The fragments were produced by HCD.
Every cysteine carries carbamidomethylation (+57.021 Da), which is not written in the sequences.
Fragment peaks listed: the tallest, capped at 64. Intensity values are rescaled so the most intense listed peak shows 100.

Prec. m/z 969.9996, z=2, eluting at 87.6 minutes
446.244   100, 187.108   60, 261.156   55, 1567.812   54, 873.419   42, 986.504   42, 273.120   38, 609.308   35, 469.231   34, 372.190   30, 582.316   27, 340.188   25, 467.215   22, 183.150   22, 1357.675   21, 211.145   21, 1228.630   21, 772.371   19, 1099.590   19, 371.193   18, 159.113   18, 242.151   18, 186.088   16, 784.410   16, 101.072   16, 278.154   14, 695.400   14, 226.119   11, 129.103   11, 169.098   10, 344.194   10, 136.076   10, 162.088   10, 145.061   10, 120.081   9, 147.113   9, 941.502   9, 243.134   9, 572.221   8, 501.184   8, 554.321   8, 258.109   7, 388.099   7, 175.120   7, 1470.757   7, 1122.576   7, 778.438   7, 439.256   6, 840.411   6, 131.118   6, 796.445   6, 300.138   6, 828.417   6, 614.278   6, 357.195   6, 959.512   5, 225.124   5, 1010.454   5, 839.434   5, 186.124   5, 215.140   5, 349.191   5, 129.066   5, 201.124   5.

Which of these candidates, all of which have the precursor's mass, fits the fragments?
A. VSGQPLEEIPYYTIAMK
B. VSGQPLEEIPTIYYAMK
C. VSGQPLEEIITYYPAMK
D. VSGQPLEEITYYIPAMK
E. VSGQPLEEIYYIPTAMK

The peptide is VSGQPLEEIITYYPAMK (C). Looking at matched b and y ions, we get 14 for A, 14 for B, 17 for C, 15 for D and 14 for E.

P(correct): 0.99
Matched peaks: 101.072 [immonium Q]; 129.103 [y1-H2O]; 136.076 [immonium Y]; 145.061 [internal-SG]; 147.113 [y1]; 159.113 [a2]; 169.098 [b2-H2O]; 183.150 [internal-PL-CO]; 186.088 [internal-GQ]; 187.108 [b2]; 211.145 [internal-PL]; 215.140 [internal-IT]; 225.124 [internal-LE-H2O]; 226.119 [b3-H2O]; 243.134 [internal-LE]; 273.120 [internal-SGQ]; 278.154 [y2]; 300.138 [internal-PAM]; 340.188 [internal-PLE]; 344.194 [a4]; 349.191 [y3]; 372.190 [b4]; 446.244 [y4]; 469.231 [internal-PLEE]; 582.316 [internal-PLEEI]; 609.308 [y5]; 695.400 [internal-PLEEII]; 772.371 [y6]; 784.410 [y13++]; 839.434 [y14-H2O++]; 840.411 [b8]; 873.419 [y7]; 986.504 [y8]; 1099.590 [y9]; 1228.630 [y10]; 1357.675 [y11]; 1470.757 [y12]; 1567.812 [y13]